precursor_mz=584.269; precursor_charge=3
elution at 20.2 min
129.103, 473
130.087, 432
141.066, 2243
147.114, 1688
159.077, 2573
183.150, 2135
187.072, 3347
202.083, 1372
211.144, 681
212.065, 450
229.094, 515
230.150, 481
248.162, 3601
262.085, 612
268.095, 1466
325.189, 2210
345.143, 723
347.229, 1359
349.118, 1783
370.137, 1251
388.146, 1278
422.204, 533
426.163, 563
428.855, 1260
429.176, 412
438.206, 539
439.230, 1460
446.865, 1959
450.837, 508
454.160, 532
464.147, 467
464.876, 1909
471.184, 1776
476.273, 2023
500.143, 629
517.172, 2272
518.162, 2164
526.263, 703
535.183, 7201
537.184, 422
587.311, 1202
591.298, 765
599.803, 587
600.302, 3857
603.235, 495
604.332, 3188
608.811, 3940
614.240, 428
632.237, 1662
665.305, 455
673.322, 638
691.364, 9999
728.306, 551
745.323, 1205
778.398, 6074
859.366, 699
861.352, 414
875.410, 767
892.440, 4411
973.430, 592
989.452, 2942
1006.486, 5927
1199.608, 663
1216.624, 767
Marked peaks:
- 147.114: y1
- 248.162: y2
- 347.229: y3
- 476.273: y4
- 604.332: y5
- 691.364: y6
- 778.398: y7
- 892.440: y8
- 1006.486: y9
- 1216.624: y11
- 608.811: y11 2+
- 187.072: b2
- 388.146: b4
- 535.183: b5
- 632.237: b6
- 745.323: b7
- 859.366: b8
- 129.103: y1-H2O
- 130.087: y1-NH3
- 230.150: y2-H2O
- 587.311: y5-NH3
- 875.410: y8-NH3
- 438.206: y8-NH3 2+
- 989.452: y9-NH3
- 599.803: y11-H2O 2+
- 600.302: y11-NH3 2+
- 673.322: y12-H2O 2+
- 370.137: b4-H2O
- 471.184: b5-CH4SO
- 517.172: b5-H2O
- 518.162: b5-NH3
- 159.077: a2
- 183.150: int(PL-CO)
- 202.083: int(SN)
- 211.144: int(PL)
- 229.094: int(NN)
- 262.085: int(NM[+15.9949])
- 325.189: int(PLN)
- 345.143: int(SQE)
- 349.118: int(SNM[+15.9949])
- 439.230: int(PLNN)
- 464.147: int(DSNM[+15.9949])
- 526.263: int(PLNNS)
Potential peptides:
  ADSNM[+15.9949]PLNNSSQEVTK (0.99)
PTMs: oxidation on M5
Elemental formula: C69H115N21O30S
Calculated monoisotopic mass: 1749.7839 Da
Share of listed intensity explained: 84%
Protein: Uncharacterized protein C3orf62 (C3orf62, Q6ZUJ4)
Location: 158-173
Species: Homo sapiens

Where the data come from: This one is from Homo sapiens. Digestion: trypsin. The fragments were produced by HCD.